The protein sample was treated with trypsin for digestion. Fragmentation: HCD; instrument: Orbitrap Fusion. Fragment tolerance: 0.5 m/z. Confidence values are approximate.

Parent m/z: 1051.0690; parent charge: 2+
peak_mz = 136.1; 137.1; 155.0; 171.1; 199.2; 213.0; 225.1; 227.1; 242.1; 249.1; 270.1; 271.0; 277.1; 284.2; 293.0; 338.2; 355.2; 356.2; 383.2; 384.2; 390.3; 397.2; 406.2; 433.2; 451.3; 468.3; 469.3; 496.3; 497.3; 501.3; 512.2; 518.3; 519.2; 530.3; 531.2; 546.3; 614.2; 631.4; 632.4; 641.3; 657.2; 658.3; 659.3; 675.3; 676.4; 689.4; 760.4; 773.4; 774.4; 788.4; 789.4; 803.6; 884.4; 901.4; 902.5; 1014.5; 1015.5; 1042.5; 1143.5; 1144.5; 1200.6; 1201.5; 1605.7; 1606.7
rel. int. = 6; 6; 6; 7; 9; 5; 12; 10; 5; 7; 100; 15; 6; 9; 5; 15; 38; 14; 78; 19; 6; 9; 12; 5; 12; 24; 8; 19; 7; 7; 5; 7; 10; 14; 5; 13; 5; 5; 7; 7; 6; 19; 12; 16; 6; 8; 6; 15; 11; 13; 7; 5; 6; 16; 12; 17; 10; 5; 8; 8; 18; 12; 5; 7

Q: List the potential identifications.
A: LGVLIYELGELQDQFIDK(+8.01) (confidence 99%)

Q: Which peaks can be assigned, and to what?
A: 270.1 y2, 383.2 y3 or b4, 355.2 a4, 468.3 a5, 496.3 b5, 658.3 y5, 1200.6 y10, 1014.5 y8, 901.4 y7 or b8, 773.4 y6, 530.3 y4, 788.4 b7, 1201.5 y10+i, 659.3 b6, 1015.5 y8+i, 1143.5 y9, 789.4 b7+i, 497.3 b5+i, 171.1 b2, 657.2 y11(2+), 137.1 y1-H2O, 884.4 y7-NH3, 136.1 imm Y, 760.4 a7, 155.0 y1, 531.2 y4+i, 803.6 y13(2+), 631.4 a6, 1605.7 y13, 242.1 a3, 512.2 y4-H2O

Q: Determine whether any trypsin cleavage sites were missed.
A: None present.